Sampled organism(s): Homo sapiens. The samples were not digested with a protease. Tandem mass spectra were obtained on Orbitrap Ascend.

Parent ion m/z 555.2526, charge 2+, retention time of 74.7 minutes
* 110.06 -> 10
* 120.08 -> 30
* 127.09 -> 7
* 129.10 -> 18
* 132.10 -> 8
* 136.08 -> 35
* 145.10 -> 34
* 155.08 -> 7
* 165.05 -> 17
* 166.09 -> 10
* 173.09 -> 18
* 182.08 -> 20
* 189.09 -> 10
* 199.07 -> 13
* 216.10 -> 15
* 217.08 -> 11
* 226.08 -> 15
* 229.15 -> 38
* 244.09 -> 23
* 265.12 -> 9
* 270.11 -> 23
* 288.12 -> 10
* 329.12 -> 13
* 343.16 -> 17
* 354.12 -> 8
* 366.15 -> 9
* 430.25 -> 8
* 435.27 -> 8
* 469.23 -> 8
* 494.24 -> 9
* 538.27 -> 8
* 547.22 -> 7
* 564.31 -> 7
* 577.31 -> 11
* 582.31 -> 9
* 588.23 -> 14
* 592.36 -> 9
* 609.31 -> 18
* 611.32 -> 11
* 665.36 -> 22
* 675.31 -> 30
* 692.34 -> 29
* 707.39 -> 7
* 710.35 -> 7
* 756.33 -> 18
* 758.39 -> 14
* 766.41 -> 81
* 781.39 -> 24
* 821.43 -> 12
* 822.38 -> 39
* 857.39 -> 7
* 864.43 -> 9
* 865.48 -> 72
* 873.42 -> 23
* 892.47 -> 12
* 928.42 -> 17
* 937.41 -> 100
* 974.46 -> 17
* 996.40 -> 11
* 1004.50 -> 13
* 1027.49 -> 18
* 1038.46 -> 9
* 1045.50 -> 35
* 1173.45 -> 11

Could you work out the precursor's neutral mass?
In daltons, 1108.491, from (m/z − 1.00728) × 2.

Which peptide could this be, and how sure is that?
{"ATDFKFAM(ox)Y": 0.99}

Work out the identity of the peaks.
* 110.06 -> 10 ?
* 120.08 -> 30 imm F
* 127.09 -> 7 ?
* 129.10 -> 18 ?
* 132.10 -> 8 ?
* 136.08 -> 35 imm Y
* 145.10 -> 34 a2
* 155.08 -> 7 b2-H2O
* 165.05 -> 17 ?
* 166.09 -> 10 ?
* 173.09 -> 18 b2
* 182.08 -> 20 y1
* 189.09 -> 10 ?
* 199.07 -> 13 ?
* 216.10 -> 15 ?
* 217.08 -> 11 ?
* 226.08 -> 15 ?
* 229.15 -> 38 ?
* 244.09 -> 23 ?
* 265.12 -> 9 y2-CH4SO
* 270.11 -> 23 b3-H2O
* 288.12 -> 10 b3
* 329.12 -> 13 y2
* 343.16 -> 17 ?
* 354.12 -> 8 ?
* 366.15 -> 9 int(FAM(ox))
* 430.25 -> 8 ?
* 435.27 -> 8 ?
* 469.23 -> 8 ?
* 494.24 -> 9 int(KFAM(ox))
* 538.27 -> 8 int(DFKF)
* 547.22 -> 7 y4
* 564.31 -> 7 ?
* 577.31 -> 11 ?
* 582.31 -> 9 ?
* 588.23 -> 14 ?
* 592.36 -> 9 ?
* 609.31 -> 18 ?
* 611.32 -> 11 y5-CH4SO
* 665.36 -> 22 ?
* 675.31 -> 30 y5
* 692.34 -> 29 b6-H2O
* 707.39 -> 7 ?
* 710.35 -> 7 b6
* 756.33 -> 18 ?
* 758.39 -> 14 y6-CH4SO
* 766.41 -> 81 ?
* 781.39 -> 24 b7
* 821.43 -> 12 ?
* 822.38 -> 39 y6
* 857.39 -> 7 ?
* 864.43 -> 9 b8-CH4SO
* 865.48 -> 72 ?
* 873.42 -> 23 y7-CH4SO
* 892.47 -> 12 ?
* 928.42 -> 17 b8
* 937.41 -> 100 y7
* 974.46 -> 17 y8-CH4SO
* 996.40 -> 11 ?
* 1004.50 -> 13 ?
* 1027.49 -> 18 ?
* 1038.46 -> 9 y8
* 1045.50 -> 35 ?
* 1173.45 -> 11 ?

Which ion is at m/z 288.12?
That peak, m/z 288.12, is b3: the first 3 residues (ATD), charge 1+.

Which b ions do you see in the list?
b2, b3, b6, b7 and b8.

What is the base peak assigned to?
The annotation at m/z 937.41 is y7, which stands for the last 7 residues (DFKFAMY), charge 1+.

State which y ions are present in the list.
y1, y2, y4, y5, y6, y7 and y8.